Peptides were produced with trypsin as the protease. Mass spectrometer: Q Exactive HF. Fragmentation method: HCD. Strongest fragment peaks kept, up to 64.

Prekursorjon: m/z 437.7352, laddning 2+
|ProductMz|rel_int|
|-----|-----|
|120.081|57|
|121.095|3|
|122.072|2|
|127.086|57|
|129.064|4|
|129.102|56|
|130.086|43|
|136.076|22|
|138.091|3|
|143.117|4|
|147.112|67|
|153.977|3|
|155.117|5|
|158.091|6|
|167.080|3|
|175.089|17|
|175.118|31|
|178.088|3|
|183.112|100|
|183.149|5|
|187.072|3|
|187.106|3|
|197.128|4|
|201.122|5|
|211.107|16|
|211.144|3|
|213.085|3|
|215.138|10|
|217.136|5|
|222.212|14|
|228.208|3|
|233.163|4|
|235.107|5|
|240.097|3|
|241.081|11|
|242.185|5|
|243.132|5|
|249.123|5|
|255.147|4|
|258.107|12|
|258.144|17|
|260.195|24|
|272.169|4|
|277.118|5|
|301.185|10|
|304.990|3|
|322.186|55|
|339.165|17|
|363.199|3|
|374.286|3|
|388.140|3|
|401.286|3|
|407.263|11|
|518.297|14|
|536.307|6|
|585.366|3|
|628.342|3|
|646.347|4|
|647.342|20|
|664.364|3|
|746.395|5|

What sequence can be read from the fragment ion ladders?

Taking the precursor at m/z 437.7352 with its charge of 2+, we get a neutral mass of 873.456 Da.

y series (read from the C-terminus; start 19.018, water plus a proton):
y1 147.112: +128.094 = K
y2 260.195: +113.083 = L/I
y3 407.263: +147.068 = F
y4 536.307: +129.044 = E
y5 664.364: +128.057 = Q
End of the y ladder to MH+: 210.10 = unidentified residues

b series read N-terminus first; origin at a proton (1.007):
b? 211.107: +210.100 = unidentified residues
b? 339.165: +128.058 = Q

These singly charged ions give only part of the sequence: [gap 210.100]QEFLK. Read L as L or I.

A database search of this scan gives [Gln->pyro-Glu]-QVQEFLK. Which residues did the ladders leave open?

210.100 = [Gln->pyro-Glu]-QV (calculated 210.100)
Calculated mass 873.460 Da; observed 873.456 Da.

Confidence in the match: 0.99
Annotation:
- y1 +K, 147.112
- y2 +L, 260.195
- y3 +F, 407.263
- y4 +E, 536.307
- y5 +Q, 664.364
- b2 +[Gln->pyro-Glu]-QV, 211.107
- b3 +Q, 339.165
- y1-H2O, 129.102
- y1-NH3, 130.086
- y2-H2O, 242.185
- y4-H2O, 518.297
- y5-H2O, 646.347
- y5-NH3, 647.342
- a2, 183.112
- internal-QE-H2O, 240.097
- internal-EF-CO, 249.123
- internal-QE, 258.107
- internal-EF, 277.118
- imm(F), 120.081